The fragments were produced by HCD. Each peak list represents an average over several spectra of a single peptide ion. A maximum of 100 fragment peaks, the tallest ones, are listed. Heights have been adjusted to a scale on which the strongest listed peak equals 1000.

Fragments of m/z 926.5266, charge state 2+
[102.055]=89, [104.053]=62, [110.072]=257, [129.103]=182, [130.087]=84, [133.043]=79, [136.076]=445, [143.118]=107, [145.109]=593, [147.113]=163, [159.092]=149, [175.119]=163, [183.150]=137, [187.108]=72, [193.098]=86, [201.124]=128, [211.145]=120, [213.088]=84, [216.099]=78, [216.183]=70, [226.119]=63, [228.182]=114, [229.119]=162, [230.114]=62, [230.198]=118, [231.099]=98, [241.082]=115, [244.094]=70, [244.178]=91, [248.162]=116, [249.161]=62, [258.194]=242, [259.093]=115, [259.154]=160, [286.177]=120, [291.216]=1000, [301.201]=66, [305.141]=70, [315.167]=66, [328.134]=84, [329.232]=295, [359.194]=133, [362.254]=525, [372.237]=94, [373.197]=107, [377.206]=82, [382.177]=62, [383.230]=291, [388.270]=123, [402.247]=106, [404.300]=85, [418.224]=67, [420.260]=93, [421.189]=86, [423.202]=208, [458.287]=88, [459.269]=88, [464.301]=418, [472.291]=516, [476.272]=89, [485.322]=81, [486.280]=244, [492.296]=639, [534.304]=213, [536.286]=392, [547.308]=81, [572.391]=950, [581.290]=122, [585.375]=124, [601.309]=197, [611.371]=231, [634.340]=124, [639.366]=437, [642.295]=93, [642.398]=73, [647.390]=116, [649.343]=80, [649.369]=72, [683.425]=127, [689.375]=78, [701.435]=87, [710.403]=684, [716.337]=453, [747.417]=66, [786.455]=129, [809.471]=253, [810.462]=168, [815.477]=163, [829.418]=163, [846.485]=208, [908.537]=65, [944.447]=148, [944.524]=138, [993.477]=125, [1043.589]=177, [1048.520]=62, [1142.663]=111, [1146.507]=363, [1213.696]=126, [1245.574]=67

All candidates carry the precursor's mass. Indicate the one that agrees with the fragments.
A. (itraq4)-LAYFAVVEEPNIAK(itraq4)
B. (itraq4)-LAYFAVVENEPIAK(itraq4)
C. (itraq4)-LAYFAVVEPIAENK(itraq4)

B, (itraq4)-LAYFAVVENEPIAK(itraq4). Matched b and y ion counts: 14 for A, 16 for B and 14 for C.

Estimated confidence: 0.99
Ion assignments:
y1	291.216
y4	572.391
b5	710.403
b3	492.296
whole tag	145.109
y2	362.254
immonium Y	136.076
b4	639.366
a3	464.301
b2	329.232
b6	809.471
b1	258.194
a4	611.371
y8	1043.589
b6 13C	810.462
y6	815.477
y7	944.524
y5-H2O	683.425
y10	1213.696
a1	230.198
y9	1142.663
immonium E	102.055
y5	701.435
b7	908.537
internal AYF	382.177